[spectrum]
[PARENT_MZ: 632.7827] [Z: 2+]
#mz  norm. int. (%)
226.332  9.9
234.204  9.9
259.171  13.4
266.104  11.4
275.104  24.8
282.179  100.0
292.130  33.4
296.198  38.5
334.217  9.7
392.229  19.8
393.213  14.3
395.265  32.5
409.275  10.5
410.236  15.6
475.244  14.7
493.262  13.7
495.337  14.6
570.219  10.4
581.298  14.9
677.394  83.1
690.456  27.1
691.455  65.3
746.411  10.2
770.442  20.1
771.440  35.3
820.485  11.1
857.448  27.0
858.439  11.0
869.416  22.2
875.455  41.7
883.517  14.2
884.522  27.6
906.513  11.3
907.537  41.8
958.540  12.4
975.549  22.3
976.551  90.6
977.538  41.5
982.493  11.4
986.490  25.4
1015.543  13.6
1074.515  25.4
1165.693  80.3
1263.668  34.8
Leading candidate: YQES[+79.9663]PGIQMK[+4.0251]
Probability correct: 99%
Modifications: phosphorylation on S4 and a SILAC label on K10 | Chemical formula: C51H78[2H]4N13O20PS | Calculated mass: 1263.5508 Da | Bond coverage: 4 of 9 | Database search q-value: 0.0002 | Source protein: Probable ATP-dependent RNA helicase DDX20 (DDX20, Q9UHI6) | Protein positions: 711-720 | Taxon: Homo sapiens | Residues the ladder does not order: Y1-Q2, E3-S4, P5-I7, M9-K10
Annotated peaks: 275.104 is b2-NH3 | 282.179 is y2 | 292.130 is b2 | 392.229 is y3-H2O | 393.213 is y3-NH3 | 410.236 is y3 | 677.394 is y6 | 746.411 is y7-H3PO4 | 875.455 is y8-H3PO4

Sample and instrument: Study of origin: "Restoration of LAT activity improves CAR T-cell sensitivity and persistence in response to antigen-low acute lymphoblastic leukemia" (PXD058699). The sample analysed here came from Homo sapiens. The proteins underwent trypsin digestion. The experiment used Q Exactive HF-X as its mass spectrometer. Fragments with a clear isotope pattern were recalculated as singly charged ions.